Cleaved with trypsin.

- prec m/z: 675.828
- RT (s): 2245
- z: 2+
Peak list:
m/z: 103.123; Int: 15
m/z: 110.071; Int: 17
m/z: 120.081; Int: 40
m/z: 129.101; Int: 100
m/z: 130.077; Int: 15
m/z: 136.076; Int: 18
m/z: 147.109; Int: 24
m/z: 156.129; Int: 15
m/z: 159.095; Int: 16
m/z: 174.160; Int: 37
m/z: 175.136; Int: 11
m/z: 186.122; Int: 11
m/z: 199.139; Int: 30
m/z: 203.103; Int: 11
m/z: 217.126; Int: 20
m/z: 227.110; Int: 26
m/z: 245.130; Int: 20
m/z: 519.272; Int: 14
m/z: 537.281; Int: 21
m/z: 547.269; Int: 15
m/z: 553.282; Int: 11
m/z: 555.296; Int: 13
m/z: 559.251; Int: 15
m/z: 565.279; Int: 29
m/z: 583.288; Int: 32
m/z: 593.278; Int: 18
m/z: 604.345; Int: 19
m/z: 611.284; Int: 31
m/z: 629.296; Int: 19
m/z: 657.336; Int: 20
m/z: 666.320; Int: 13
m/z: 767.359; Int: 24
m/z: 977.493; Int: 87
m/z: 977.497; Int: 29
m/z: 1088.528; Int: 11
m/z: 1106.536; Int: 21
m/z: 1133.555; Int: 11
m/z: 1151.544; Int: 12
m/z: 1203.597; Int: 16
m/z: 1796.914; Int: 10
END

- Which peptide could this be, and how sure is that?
  FPEPLTEENFK, 90%

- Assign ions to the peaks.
  666.320 = y5+; 767.359 = y6+ +T; 977.493 = y8+ +PL; 1106.536 = y9+ +E; 1203.597 = y10+ +P; 245.130 = b2+ +FP; 1088.528 = y9-H2O+; 120.081 = Imm-F

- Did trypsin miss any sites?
  None present.

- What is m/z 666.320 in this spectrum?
  m/z: 666.320 | Ion: y5+ | Description: the last 5 residues (EENFK), charge 1+

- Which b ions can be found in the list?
  b2.